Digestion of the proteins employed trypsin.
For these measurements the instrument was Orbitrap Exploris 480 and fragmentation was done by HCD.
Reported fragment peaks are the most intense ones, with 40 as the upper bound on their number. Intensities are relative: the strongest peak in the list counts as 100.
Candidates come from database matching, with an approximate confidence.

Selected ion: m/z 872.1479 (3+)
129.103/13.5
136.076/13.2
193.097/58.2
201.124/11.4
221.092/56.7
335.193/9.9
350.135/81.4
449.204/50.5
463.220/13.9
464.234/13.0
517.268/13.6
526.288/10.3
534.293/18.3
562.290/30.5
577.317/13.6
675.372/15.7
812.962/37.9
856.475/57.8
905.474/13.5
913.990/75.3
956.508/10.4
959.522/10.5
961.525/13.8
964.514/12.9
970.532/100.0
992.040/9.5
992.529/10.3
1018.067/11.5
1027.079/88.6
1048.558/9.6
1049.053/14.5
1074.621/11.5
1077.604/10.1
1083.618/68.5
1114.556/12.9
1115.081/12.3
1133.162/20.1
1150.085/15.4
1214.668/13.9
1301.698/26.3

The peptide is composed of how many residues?
23 residues long.

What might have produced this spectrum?
GYEVLLLDSPIISHLMQKLETSK
Estimated confidence: 99%

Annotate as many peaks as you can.
129.103 -> y(1)-H2O; 136.076 -> immonium Y; 193.097 -> a(2); 201.124 -> int. IS; 221.092 -> b(2); 335.193 -> y(3); 350.135 -> b(3); 449.204 -> b(4); 464.234 -> y(4); 534.293 -> a(5); 562.290 -> b(5); 577.317 -> y(5); 675.372 -> b(6); 812.962 -> y(14)++; 856.475 -> y(15)++; 905.474 -> y(16)-NH3++; 913.990 -> y(16)++; 961.525 -> y(17)-H2O++; 964.514 -> y(8); 970.532 -> y(17)++; 1018.067 -> y(18)-H2O++; 1027.079 -> y(18)++; 1074.621 -> y(19)-H2O++; 1077.604 -> y(9); 1083.618 -> y(19)++; 1133.162 -> y(20)++; 1214.668 -> y(10); 1301.698 -> y(11)